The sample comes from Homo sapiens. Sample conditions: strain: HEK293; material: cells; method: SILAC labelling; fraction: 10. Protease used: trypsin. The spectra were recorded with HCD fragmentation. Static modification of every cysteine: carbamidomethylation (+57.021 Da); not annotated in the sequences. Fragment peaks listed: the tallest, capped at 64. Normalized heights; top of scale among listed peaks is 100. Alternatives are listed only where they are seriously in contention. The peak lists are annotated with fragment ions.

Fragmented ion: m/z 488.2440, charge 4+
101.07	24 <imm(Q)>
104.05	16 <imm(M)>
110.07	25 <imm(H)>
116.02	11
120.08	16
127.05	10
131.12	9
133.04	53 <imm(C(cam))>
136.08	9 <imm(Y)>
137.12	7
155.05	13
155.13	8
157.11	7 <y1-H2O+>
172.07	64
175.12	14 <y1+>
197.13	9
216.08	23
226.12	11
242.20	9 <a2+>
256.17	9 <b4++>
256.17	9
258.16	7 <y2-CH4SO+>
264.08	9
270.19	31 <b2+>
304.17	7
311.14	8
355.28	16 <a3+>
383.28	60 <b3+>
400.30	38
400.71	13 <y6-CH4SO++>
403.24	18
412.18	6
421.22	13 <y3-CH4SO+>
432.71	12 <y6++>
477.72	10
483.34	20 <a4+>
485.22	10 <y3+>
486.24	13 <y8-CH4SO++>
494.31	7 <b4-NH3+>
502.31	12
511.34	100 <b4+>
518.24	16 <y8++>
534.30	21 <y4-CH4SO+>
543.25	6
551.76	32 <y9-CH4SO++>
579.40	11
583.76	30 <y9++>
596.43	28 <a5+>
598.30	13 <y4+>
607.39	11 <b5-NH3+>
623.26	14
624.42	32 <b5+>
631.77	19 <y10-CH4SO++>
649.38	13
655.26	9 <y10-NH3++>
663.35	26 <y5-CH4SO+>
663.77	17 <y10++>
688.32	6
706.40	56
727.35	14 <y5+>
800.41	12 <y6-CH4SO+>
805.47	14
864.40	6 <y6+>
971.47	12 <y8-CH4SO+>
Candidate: RILQLCMGNHELYM(+15.99)R (0.99)
Elemental formula: C82H136N26O23S3 | Explained intensity: 65% | From protein: Ezrin (EZR, P15311)